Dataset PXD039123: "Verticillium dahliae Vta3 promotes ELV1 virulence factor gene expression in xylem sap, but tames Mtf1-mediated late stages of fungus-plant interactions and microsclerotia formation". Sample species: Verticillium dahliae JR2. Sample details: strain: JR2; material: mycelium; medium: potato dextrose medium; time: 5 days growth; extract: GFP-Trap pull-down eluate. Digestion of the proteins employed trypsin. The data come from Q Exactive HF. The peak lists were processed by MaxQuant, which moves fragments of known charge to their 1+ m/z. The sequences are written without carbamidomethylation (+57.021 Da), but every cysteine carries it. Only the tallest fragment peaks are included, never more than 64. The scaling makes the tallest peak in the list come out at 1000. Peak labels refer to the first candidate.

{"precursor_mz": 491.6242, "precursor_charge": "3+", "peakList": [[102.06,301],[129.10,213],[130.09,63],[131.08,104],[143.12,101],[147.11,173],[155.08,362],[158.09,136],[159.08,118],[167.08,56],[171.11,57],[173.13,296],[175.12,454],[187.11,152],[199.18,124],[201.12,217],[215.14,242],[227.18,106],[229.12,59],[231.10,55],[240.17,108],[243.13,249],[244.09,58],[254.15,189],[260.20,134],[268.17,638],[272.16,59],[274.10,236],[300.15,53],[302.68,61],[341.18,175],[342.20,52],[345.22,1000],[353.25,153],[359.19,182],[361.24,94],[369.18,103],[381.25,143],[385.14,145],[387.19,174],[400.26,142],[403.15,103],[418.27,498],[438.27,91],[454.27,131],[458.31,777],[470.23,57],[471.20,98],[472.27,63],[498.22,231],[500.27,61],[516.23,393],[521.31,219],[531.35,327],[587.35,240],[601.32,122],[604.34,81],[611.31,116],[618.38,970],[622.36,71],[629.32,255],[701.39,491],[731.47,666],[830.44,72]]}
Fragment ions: 147.11 -> y1 +K | 260.20 -> y2 +L | 361.24 -> y3 +T | 418.27 -> y4 +G | 531.35 -> y5 +I | 618.38 -> y6 +S | 731.47 -> y7 +L | 243.13 -> b2 +IE | 516.23 -> b5 +SAD | 629.32 -> b6 +L | 129.10 -> y1-H2O | 130.09 -> y1-NH3 | 400.26 -> y4-H2O | 201.12 -> y4-NH3++ | 498.22 -> b5-H2O | 611.31 -> b6-H2O | 215.14 -> a2 | 601.32 -> a6 | 254.15 -> internal-IGT-H2O | 272.16 -> internal-IGT | 274.10 -> internal-SAD | 300.15 -> internal-ADL | 342.20 -> internal-DLI | 359.19 -> internal-SIGT | 387.19 -> internal-SADL | 403.15 -> internal-ESAD | 102.06 -> imm. E
Peptide matches:
* IESADLILSIGTLK	99%
Mods: none | Formula: C66H117N15O22 | Precursor error: +0.7 ppm | Backbone bonds with an ion: 10 of 13 | Protein match: Pyruvate decarboxylase (BJF96_g10023, A0A2J8D0J1) | Protein positions: 284-297 | Organism: Verticillium dahliae | Order taken from the database: I1-E2, S3-D5